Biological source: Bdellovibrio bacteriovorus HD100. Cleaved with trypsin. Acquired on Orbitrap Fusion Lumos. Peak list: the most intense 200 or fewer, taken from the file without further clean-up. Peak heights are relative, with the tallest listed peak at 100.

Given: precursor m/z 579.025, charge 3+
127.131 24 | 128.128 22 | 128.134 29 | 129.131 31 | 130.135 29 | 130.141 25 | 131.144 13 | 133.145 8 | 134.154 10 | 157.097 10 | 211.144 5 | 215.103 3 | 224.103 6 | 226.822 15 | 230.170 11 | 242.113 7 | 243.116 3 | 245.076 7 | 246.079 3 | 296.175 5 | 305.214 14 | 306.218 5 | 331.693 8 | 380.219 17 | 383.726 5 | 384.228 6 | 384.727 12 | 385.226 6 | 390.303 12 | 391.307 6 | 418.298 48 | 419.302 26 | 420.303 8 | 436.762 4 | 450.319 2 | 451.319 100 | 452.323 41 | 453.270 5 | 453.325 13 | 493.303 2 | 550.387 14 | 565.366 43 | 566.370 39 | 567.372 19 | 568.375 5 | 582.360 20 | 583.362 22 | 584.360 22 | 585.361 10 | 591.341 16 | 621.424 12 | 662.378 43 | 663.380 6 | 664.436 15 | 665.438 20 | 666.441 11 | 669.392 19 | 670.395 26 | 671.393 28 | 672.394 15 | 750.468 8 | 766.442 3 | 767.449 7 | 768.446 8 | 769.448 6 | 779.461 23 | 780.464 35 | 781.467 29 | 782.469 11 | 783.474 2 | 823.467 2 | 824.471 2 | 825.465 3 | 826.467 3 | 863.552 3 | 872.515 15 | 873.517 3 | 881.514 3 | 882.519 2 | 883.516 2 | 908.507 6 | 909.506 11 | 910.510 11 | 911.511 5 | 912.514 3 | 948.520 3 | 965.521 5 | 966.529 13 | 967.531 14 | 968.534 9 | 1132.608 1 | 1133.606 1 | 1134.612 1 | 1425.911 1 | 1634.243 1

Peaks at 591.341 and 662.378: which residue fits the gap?
The gap comes to 71.037. The residue that fits is alanine (A), residue mass 71.037.

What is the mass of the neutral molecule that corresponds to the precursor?
Neutral mass: 1734.053 Da; formula: (m/z − 1.00728) × 3.

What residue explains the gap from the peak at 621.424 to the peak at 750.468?
Gap of 129.044 observed, consistent with residue mass 129.043 for glutamate (E).

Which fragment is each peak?
451.319 -> y1+ +K[+304.2071]; 550.387 -> y2+ +V; 621.424 -> y3+ +A; 750.468 -> y4+ +E; 863.552 -> y5+ +L; 591.341 -> b3+ +[+304.2071]-SQA; 662.378 -> b4+ +A; 872.515 -> b6+ +PL; 453.270 -> internal PLLE; 305.214 -> tag ion; 127.131 -> reporter; 128.128 -> reporter; 128.134 -> reporter; 129.131 -> reporter; 130.135 -> reporter; 130.141 -> reporter; 131.144 -> reporter; 133.145 -> reporter; 134.154 -> reporter; 306.218 -> tag ion 13C; 452.323 -> y1+ 13C; 453.325 -> y1+ 13C2; 663.380 -> b4+ 13C; 873.517 -> b6+ 13C

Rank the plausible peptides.
[+304.2071]-SQAAPLLEAVK[+304.2071] - 0.99
Probably mixed in: [+304.2071]-IFVDEGPSMK[+304.2071]/3 at m/z 577.66, with 565.366 -> b2+; 582.360 -> y2+; 664.436 -> b3+; 669.392 -> y3+; 766.442 -> y4+; 779.461 -> b4+; 823.467 -> y5+; 908.507 -> b5+; 965.521 -> b6+